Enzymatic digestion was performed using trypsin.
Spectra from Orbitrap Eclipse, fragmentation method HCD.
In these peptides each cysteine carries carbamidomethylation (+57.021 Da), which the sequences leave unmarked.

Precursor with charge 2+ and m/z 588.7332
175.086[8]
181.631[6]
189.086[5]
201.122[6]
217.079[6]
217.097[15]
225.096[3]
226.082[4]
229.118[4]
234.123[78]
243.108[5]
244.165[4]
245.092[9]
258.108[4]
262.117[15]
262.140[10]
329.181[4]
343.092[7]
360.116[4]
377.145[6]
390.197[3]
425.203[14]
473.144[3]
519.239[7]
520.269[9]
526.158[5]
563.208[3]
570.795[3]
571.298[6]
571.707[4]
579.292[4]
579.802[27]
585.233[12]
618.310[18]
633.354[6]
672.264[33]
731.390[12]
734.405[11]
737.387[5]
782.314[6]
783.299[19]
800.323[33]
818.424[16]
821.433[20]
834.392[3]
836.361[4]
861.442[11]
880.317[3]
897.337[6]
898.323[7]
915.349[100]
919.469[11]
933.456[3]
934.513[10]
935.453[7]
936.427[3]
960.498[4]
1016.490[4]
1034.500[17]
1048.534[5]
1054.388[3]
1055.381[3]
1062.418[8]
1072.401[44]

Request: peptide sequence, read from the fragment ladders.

The precursor is at m/z 588.7332, its charge is 2+, and its neutral mass is 1175.452 Da.

Series: y; read from: C-terminus; start: water plus a proton (19.018):
y2 262.140: +243.122 = a gap, perhaps D + K, or R + S
y3 425.203: +163.063 = Y
y4 585.233: +160.030 = C(+57.02)
y5 672.264: +87.031 = S
y6 800.323: +128.059 = Q
y7 915.349: +115.026 = D
y8 1062.418: +147.069 = F
What is left from the last y ion to MH+: 114.04 = N

b ladder from the N-terminus, baseline proton = 1.007:
b2 262.117: +261.110 = a gap, perhaps F + N
b3 377.145: +115.028 = D

That gives NFDQSCY{243.122}; these steps do not settle the rest.

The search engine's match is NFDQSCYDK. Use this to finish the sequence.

Gap 243.122 -> DK (243.122)
Peptide mass: 1175.455 Da (calculated).

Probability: 99%
What each peak is: a2 234.12, b2-NH3 245.09, b2 262.12, y2 262.14, b3-NH3 360.12, b3 377.15, y3 425.20, internal SCYD 526.16, y4 585.23, y5 672.26, y6-H2O 782.31, y6-NH3 783.30, y6 800.32, y7-NH3 898.32, y7 915.35, y8 1062.42
Looks chimeric with: QNLSTINTGTK/2 at m/z 588.81, with b2 243.11, y5 520.27, y6 633.35, y7 734.41, y8 821.43, y9 934.51